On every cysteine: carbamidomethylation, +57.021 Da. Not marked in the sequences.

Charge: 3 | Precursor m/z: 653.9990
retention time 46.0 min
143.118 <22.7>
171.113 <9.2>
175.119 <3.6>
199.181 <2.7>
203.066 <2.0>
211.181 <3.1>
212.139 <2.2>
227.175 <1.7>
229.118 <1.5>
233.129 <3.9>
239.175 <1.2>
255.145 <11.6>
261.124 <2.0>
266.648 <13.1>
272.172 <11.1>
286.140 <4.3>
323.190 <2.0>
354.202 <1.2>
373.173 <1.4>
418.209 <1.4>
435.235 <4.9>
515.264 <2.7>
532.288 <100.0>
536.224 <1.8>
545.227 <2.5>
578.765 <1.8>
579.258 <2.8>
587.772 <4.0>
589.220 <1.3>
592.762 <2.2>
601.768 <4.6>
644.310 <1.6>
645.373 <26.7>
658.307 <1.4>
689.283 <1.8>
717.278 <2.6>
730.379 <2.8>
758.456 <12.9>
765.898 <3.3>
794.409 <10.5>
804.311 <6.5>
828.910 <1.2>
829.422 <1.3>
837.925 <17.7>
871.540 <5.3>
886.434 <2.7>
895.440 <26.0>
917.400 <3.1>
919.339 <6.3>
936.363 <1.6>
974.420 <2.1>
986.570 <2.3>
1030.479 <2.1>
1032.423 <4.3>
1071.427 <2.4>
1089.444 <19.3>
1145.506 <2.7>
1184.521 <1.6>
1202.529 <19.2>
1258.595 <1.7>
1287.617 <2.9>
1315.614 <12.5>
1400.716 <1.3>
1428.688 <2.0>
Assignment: GLDSGASRDDDLLLPYPR (prob. 0.99)
Mods: none
Molecular formula: C84H134N24O30
Theoretical neutral mass: 1958.9698 Da
Matched intensity: 87%
Bond coverage: 13 of 17
Neutral mass: 1958.975 Da
Order taken from the database: G1-L2, S7-D10
Matched peaks: 175.119: y1 | 272.172: y2 | 435.235: y3 | 532.288: y4 | 266.648: y4 2+ | 645.373: y5 | 323.190: y5 2+ | 758.456: y6 | 871.540: y7 | 986.570: y8 | 730.379: y12 2+ | 765.898: y13 2+ | 794.409: y14 2+ | 837.925: y15 2+ | 895.440: y16 2+ | 171.113: b2 | 286.140: b3 | 373.173: b4 | 974.420: b10 | 1089.444: b11 | 545.227: b11 2+ | 1202.529: b12 | 601.768: b12 2+ | 1315.614: b13 | 658.307: b13 2+ | 1428.688: b14 | 255.145: y2-NH3 | 418.209: y3-NH3 | 515.264: y4-NH3 | 886.434: y16-H2O 2+ | 1071.427: b11-H2O | 536.224: b11-H2O 2+ | 1184.521: b12-H2O | 592.762: b12-H2O 2+ | 143.118: a2 | 1287.617: a13 | 199.181: internal-LL-CO | 203.066: internal-DS | 227.175: internal-LL | 229.118: internal-LD | 233.129: internal-PY-CO | 261.124: internal-PY

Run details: The material is from Homo sapiens. The data were collected using HCD fragmentation.